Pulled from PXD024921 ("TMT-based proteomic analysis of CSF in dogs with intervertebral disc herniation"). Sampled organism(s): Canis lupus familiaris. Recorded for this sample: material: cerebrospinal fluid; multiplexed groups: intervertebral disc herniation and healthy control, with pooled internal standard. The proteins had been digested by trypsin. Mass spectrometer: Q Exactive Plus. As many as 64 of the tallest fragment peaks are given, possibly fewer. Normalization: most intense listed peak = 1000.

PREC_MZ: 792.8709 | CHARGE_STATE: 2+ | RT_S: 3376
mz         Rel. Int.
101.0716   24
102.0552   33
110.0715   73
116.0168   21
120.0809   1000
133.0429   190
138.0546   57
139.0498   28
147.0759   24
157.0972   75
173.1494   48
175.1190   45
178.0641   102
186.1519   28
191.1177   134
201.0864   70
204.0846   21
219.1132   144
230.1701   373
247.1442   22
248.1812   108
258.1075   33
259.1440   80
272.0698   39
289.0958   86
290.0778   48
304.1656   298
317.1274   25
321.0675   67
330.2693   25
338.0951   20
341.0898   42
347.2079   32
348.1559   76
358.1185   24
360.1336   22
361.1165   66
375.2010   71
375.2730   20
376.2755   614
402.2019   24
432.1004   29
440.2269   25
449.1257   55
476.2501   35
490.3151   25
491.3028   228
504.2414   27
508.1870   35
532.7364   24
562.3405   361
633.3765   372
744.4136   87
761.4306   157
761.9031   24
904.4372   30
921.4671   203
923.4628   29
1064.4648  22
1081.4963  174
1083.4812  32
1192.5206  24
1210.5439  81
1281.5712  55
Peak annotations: imm Q (101.0716); imm E (102.0552); imm F (120.0809); imm C(cam) (133.0429); b(2) (157.0972); internal FA-CO (191.1177); internal AE (201.0864); internal FA (219.1132); tag ion (230.1701); internal VF (247.1442); internal AAD (258.1075); internal EC[Carbamidomethyl]-H2O (272.0698); internal C[Carbamidomethyl]Q (289.0958); internal EC[Carbamidomethyl] (290.0778); b(3) (304.1656); internal C[Carbamidomethyl]C[Carbamidomethyl] (321.0675); a(4) (347.2079); internal FAE (348.1559); internal C[Carbamidomethyl]QA (360.1336); internal AEC[Carbamidomethyl] (361.1165); b(4) (375.2010); y(1) (376.2755); internal C[Carbamidomethyl]C[Carbamidomethyl]Q (449.1257); a(5) (476.2501); y(2) (491.3028); b(5) (504.2414); internal FAEC[Carbamidomethyl] (508.1870); y(7)-NH3^2+ (532.7364); y(3) (562.3405); y(4) (633.3765); y(5)-NH3 (744.4136); y(5) (761.4306); y(6)-NH3 (904.4372); y(6) (921.4671); y(7)-NH3 (1064.4648); y(7) (1081.4963); y(8)-H2O (1192.5206); y(8) (1210.5439); y(9) (1281.5712)
ID: GVFAEC[Carbamidomethyl]C[Carbamidomethyl]QAADK[TMT6plex], probability 99%
Monoisotopic mass: 1583.7275 Da
Share of listed intensity explained: 85%
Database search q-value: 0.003
Measured neutral mass: 1583.727 Da
Order taken from the database: G1-V2